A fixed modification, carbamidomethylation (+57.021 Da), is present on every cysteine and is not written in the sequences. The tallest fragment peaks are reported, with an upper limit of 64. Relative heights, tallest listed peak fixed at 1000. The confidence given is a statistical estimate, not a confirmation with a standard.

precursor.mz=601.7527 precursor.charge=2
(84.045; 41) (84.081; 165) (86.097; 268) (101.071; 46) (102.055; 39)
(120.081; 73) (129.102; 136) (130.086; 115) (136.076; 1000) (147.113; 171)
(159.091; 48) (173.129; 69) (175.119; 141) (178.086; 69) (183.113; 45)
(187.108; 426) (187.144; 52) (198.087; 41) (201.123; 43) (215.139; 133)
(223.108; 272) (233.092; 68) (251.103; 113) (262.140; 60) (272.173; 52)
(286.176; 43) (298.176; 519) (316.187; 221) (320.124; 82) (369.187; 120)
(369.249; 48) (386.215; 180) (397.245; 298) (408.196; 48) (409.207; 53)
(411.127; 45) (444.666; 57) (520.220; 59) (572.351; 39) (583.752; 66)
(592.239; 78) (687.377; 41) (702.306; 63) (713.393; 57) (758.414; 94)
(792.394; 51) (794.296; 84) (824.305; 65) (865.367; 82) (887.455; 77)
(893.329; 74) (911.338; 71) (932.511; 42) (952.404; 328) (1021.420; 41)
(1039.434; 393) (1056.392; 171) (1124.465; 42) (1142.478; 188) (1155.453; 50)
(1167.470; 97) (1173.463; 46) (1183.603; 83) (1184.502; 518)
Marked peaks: 136.076 imm Y; 1039.434 y9; 952.404 y8; 223.108 a2; 147.113 y1; 1056.392 b9; 84.081 imm K-17; 129.102 y1-18; 130.086 y1-17; 251.103 b2; 794.296 b7; 865.367 y7; 320.124 b3-18; 120.081 imm F; 233.092 b2-18; 702.306 y6; 262.140 y2; 520.220 y9^2; 409.207 y3; 1021.420 y9-18
Possible sequences:
1. YSSYVGDFDK, carrying a sodium ion in place of a proton (+21.982 Da) at an undetermined site | fairly confident
Neutral mass: 1201.491 Da

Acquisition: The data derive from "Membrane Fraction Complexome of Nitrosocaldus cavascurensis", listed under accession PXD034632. This one is from Candidatus Nitrosocaldus cavascurensis. The study investigates the subunit composition of the archaeal ammonia monooxygenase (AMO) complex using blue-native PAGE complexome profiling of membrane protein complexes. This dataset covers the thermophilic ammonia-oxidizing archaeon Nitrosocaldus cavascurensis, grown as a bioreactor batch culture; selected gel bands from one membrane preparation were analysed by mass spectrometry. The sample: material: cell membrane fraction; medium: freshwater medium with 1 mM ammonium chloride and 1 mM pyruvate; setting: bioreactor batch culture at 68 °C, pH 7.0; extract: n-dodecyl-beta-D-maltoside solubilized membrane proteins, blue-native PAGE gel bands. The protein sample was treated with trypsin for digestion. Acquisition was done on Q Exactive HF. Note that fragments of known charge are reported as if singly charged.